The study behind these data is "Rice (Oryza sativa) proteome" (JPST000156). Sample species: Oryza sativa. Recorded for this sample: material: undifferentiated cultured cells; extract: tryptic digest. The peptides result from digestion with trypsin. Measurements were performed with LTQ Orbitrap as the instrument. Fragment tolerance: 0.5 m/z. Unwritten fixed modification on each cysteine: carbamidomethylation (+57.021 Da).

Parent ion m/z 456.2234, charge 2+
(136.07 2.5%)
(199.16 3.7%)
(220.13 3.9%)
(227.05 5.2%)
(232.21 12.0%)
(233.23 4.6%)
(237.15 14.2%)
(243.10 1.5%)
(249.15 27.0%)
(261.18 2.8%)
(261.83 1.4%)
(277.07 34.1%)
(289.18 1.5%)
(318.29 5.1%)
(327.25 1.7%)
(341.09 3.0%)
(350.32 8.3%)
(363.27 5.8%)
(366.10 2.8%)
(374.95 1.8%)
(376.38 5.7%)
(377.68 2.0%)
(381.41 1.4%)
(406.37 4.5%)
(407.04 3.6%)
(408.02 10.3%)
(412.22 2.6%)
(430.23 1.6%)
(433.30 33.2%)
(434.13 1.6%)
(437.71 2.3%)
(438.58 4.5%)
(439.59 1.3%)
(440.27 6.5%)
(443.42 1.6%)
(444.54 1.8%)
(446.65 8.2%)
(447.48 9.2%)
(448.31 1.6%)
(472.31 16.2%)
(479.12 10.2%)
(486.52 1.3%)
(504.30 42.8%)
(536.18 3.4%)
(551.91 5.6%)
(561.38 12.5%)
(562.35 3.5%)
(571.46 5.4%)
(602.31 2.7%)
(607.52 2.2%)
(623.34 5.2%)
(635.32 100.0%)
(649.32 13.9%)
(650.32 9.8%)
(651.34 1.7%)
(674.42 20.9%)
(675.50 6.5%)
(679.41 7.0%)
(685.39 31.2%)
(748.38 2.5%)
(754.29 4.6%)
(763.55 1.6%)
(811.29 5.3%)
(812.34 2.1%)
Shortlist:
1. YLMAGSNR (very strong)
Molecular formula: C38H62N12O12S
Theoretical neutral mass: 910.4331 Da
Bond coverage: 6 of 7
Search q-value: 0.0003
Source protein: UDP-glucose:glycoprotein glucosyltransferase (OsJ_07839, B9F1I5)
Species: Oryza sativa
Order not shown by the fragments: N7-R8
What each peak is: 249.15 a2, 277.07 b2, 318.29 y6 2+, 376.38 y3, 408.02 b3, 433.30 y4, 434.13 y4 isotope, 447.48 p-H2O 2+, 479.12 b4, 504.30 y5, 536.18 b5, 623.34 b6, 635.32 y6, 748.38 y7